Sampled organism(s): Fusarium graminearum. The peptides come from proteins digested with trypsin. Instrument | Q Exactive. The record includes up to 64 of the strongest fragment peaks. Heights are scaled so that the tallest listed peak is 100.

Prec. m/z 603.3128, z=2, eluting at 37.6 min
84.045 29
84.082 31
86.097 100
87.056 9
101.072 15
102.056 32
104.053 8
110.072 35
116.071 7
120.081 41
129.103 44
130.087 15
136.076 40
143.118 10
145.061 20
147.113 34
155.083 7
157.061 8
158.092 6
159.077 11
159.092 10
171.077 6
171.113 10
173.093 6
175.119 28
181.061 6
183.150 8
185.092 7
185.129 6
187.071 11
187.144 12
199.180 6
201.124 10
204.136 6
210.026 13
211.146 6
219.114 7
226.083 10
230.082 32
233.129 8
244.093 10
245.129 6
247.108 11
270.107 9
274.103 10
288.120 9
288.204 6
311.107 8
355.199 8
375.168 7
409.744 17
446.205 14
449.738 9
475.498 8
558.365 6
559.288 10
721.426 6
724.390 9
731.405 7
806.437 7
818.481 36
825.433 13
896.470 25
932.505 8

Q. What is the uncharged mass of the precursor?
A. (m/z − 1.00728) × 2 = 1204.611 Da.

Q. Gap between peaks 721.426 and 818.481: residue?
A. Difference 97.055, in line with proline (P) (residue mass 97.053).

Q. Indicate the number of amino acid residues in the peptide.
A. It has 11 residues.

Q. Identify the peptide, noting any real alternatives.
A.
  SGENPYNALIK (0.99)

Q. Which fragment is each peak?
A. immonium E-18 at 84.045, immonium K-17 at 84.082, immonium L/I at 86.097, immonium N at 87.056, immonium E at 102.056, y1-18 at 129.103, y1-17 at 130.087, immonium Y at 136.076, b2 at 145.061, y1 at 147.113, b3 at 274.103, int(NPY) at 375.168, y7^2 at 409.744, int(PYNA) at 446.205, y5 at 558.365, int(PYNAL) at 559.288, y6 at 721.426, y7 at 818.481

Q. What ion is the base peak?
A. Ion immonium L/I is the peak at m/z 86.097: the immonium ion of leucine or isoleucine.

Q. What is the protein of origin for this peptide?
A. Cytochrome b561 domain-containing protein (FUG_LOCUS35118, A0A4E9D2Q4, Gibberella zeae), residues 758 to 768.